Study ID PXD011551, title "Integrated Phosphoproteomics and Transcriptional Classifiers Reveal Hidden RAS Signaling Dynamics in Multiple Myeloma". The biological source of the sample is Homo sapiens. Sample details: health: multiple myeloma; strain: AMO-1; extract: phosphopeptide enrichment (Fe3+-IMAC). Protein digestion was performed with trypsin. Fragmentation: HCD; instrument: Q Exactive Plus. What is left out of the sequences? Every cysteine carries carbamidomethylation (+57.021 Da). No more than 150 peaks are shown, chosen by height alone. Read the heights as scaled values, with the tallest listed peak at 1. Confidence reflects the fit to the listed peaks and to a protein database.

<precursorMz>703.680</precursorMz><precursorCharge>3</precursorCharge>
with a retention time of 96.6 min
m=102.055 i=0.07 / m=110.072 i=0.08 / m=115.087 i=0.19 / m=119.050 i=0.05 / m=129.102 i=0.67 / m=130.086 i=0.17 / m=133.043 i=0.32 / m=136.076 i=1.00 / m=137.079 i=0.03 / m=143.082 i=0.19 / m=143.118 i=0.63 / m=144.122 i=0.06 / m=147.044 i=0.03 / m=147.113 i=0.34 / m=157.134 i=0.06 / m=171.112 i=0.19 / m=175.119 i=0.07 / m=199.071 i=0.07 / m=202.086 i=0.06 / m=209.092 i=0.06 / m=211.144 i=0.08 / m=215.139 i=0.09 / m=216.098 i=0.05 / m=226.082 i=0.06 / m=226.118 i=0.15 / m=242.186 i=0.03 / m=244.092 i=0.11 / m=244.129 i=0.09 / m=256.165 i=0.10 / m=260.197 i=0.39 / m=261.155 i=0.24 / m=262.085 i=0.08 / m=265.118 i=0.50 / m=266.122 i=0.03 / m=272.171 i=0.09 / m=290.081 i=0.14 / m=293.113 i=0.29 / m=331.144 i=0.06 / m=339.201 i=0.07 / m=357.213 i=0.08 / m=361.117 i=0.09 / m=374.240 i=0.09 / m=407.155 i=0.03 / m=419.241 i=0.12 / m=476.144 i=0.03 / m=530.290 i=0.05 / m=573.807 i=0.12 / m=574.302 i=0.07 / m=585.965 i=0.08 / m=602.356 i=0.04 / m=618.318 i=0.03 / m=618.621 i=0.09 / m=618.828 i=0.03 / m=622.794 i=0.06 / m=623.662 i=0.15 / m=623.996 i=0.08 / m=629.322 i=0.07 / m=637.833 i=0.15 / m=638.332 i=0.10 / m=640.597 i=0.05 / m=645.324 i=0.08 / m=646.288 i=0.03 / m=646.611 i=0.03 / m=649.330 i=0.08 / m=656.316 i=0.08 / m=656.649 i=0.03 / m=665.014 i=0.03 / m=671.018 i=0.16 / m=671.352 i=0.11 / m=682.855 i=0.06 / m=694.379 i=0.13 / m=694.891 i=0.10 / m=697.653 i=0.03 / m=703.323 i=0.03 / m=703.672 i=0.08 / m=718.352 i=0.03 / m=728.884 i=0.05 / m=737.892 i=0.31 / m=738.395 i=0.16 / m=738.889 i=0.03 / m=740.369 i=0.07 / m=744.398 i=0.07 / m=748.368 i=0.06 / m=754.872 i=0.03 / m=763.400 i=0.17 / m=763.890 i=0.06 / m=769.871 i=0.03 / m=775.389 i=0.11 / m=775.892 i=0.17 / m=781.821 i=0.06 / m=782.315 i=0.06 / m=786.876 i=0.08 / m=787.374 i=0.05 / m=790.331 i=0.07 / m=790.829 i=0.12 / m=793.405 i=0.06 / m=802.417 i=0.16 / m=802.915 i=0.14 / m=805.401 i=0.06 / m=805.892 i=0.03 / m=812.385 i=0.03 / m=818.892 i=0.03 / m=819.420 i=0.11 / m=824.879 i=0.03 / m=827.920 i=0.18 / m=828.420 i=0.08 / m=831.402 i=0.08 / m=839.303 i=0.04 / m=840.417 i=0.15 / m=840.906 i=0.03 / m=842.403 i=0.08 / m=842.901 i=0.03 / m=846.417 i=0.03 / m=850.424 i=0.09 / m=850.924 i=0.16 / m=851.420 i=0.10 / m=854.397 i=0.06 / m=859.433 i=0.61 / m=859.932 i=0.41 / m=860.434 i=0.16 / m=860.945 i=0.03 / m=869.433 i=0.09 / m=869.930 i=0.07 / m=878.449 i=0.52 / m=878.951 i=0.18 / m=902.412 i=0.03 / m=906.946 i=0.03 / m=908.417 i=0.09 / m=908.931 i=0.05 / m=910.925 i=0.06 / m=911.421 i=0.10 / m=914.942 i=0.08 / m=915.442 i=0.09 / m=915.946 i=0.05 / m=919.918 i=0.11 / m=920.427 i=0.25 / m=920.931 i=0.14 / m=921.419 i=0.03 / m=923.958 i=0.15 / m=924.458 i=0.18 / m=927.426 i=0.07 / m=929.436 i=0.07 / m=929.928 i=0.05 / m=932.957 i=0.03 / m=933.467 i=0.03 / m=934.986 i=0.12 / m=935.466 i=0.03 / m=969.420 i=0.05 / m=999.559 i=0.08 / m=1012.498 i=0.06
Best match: AAITETQRKPS(ph)EDEVLNK [98%]
Cleavages seen: 10 of 17; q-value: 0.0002; Protein match: EH domain-binding protein 1 (EHBP1, Q8NDI1); Residues: 1048-1065; Order not fixed by the main ion series: T6-K9, P10-S11, E12-D13, E14-V15
Identified fragments: 147.11: y1 | 261.16: y2 | 374.24: y3 | 602.36: y5 | 846.42: y7 | 812.39: y13 2+ | 143.08: b2 | 256.17: b3 | 357.21: b4 | 999.56: b9 | 129.10: y1-H2O | 130.09: y1-NH3 | 244.13: y2-NH3 | 1012.50: y9-H3PO4 | 763.40: y13-H3PO4 2+ | 827.92: y14-H3PO4 2+ | 878.45: y15-H3PO4 2+ | 934.99: y16-H3PO4 2+ | 339.20: b4-H2O | 769.87: b14-H3PO4 2+ | 115.09: a2 | 671.02: parent-H3PO4 3+ | 102.06: imm. E | 671.35: parent-H3PO4 3+ iso1 | 828.42: y14-H3PO4 2+ iso1 | 878.95: y15-H3PO4 2+ iso1